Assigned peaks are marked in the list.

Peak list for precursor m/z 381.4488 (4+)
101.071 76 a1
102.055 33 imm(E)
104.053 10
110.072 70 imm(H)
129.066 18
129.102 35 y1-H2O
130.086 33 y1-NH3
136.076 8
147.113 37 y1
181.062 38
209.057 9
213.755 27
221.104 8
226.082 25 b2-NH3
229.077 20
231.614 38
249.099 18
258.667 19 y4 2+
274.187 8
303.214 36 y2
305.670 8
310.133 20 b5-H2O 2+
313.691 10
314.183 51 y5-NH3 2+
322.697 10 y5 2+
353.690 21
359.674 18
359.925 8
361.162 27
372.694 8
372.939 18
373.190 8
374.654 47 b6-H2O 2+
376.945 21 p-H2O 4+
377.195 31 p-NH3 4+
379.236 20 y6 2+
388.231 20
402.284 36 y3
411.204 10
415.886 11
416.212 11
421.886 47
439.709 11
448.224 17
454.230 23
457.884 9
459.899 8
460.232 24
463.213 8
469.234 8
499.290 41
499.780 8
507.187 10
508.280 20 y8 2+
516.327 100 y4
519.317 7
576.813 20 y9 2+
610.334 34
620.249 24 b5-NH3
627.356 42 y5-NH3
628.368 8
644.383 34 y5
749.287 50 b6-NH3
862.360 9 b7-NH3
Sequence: QNQHEELQNVRK
Match confidence: confident
Modifications: none
Theoretical neutral mass: 1521.7648 Da
Mass error: +0.8 ppm
Cleavages seen: 8 of 11
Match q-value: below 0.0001
Species: Mus musculus

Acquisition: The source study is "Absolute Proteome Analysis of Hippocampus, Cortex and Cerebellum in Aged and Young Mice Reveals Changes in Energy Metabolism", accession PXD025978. This one is from Mus musculus. Brain regions lysed in SDS; MED FASP digestion with LysC then trypsin without cysteine alkylation; LC-MS/MS on Q Exactive HF; MaxQuant analysis with total protein approach quantification. Sample conditions: strain: C57BL/10J; extract: SDS lysate, MED FASP LysC and trypsin digest. Proteolysis was carried out with trypsin. The mass spectrometer used was Q Exactive HF, with HCD as the fragmentation method.